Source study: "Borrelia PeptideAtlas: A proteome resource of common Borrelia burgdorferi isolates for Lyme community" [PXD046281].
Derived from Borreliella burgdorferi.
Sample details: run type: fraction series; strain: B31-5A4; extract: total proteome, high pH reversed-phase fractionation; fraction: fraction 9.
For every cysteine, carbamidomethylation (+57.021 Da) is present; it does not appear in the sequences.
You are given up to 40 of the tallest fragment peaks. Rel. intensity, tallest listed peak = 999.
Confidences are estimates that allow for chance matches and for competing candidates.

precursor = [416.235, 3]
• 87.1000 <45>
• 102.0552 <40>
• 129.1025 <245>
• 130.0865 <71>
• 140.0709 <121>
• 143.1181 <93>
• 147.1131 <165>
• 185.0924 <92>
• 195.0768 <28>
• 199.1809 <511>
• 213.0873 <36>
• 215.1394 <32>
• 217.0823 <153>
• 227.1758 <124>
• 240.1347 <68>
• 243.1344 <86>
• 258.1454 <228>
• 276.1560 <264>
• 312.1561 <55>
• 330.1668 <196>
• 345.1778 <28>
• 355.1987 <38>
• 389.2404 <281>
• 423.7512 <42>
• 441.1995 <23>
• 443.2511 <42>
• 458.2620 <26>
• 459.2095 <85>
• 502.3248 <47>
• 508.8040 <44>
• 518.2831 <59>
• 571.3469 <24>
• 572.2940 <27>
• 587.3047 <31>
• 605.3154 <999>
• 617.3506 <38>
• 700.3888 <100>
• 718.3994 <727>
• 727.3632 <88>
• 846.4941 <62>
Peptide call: [Acetyl]-VTASKLSIEEK
Match probability: 98%
Molecular formula: C54H95N13O20
Calculated mass: 1245.6816 Da
Share of listed intensity explained: 65%
Cleavages seen: 7 of 10
Residues the ladder does not order: V1-T2, A3-S4, I8-E9
Assigned peaks: 102.06 (imm. E), 129.10 (y1-H2O), 130.09 (y1-NH3), 147.11 (y1), 215.14 (a2), 243.13 (b2), 258.15 (y2-H2O), 276.16 (y2), 312.16 (internal SIE-H2O), 330.17 (internal SIE), 423.75 (y7^2), 443.25 (internal LSIE), 458.26 (y8-H2O^2), 459.21 (internal SIEE), 518.28 (y4), 587.30 (y5-H2O), 605.32 (y5), 700.39 (y6-H2O), 718.40 (y6), 846.49 (y7)